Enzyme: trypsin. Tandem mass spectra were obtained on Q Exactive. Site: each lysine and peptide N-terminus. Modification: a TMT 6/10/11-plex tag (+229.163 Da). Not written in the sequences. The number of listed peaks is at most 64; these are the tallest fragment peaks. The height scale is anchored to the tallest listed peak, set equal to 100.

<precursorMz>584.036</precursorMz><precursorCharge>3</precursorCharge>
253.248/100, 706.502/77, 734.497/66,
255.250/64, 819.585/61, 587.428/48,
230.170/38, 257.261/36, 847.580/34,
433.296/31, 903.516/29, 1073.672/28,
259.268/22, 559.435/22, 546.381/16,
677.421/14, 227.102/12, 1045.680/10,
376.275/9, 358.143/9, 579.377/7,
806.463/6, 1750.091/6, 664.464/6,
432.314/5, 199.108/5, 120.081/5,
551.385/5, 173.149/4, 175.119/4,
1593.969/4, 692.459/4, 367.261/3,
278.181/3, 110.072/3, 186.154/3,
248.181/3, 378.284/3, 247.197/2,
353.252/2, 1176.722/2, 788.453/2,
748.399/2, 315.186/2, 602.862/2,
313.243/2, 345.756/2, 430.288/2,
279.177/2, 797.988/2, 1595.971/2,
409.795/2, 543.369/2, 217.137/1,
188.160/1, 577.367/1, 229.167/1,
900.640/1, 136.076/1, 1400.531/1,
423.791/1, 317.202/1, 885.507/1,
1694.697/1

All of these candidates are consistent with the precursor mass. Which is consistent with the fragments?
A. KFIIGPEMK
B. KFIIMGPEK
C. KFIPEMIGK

C: KFIPEMIGK.

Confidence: near certain
Fragment matches:
a2: 706.502
b2: 734.497
a3: 819.585
b1: 587.428
whole tag: 230.170
b3: 847.580
y2: 433.296
y6: 903.516
b5: 1073.672
a1: 559.435
y3: 546.381
y4: 677.421
int PE: 227.102
a5: 1045.680
y1: 376.275
int PEM: 358.143
y5: 806.463
prec: 1750.091
int PE-CO: 199.108
imm F: 120.081
y5-H2O: 788.453
b6(2+): 602.862
y6-H2O: 885.507